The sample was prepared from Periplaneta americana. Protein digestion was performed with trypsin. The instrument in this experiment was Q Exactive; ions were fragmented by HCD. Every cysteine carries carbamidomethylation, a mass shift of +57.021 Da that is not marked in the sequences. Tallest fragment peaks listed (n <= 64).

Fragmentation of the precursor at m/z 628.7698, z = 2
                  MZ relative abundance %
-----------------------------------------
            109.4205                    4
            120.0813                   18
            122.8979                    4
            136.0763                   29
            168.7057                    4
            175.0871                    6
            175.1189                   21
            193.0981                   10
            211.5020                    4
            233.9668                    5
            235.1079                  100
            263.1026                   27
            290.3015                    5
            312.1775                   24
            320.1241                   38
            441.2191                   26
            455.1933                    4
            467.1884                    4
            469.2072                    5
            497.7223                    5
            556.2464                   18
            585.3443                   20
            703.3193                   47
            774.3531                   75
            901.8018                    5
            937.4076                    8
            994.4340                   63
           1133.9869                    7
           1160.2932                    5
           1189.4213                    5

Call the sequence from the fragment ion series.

The precursor's neutral mass is 1255.525 Da, given m/z 628.7698 and charge 2+.

Stepping through the y ions from the C-terminus, beginning from water plus a proton (19.018):
y1 175.1189: +156.1011 = R
y2 312.1775: +137.0586 = H
y3 441.2191: +129.0416 = E
y4 556.2464: +115.0273 = D
y5 703.3193: +147.0729 = F
y6 774.3531: +71.0338 = A
y7 937.4076: +163.0545 = Y
y8 994.4340: +57.0264 = G
Spacing between the final y ion and MH+: 262.10 = tentatively D + F, or M + M, order unknown

Beginning at a proton (1.007), read the b ions from the N-terminus:
b2 263.1026: +262.0953 = tentatively D + F, or M + M, order unknown
b3 320.1241: +57.0215 = G

These singly charged ions give only part of the sequence: <gap 262.0953>GYAFDEHR.

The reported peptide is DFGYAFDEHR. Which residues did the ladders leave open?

262.0953: DF, 262.095 by calculation
Whole peptide: calculated 1255.526 Da, measured 1255.525.

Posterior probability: 0.99
Fragment matches:
mz,ion
175.1189,y1
312.1775,y2
441.2191,y3
556.2464,y4
703.3193,y5
774.3531,y6
937.4076,y7
469.2072,y7²⁺
994.4340,y8
497.7223,y8²⁺
263.1026,b2
320.1241,b3
235.1079,a2
120.0813,imm(F)
136.0763,imm(Y)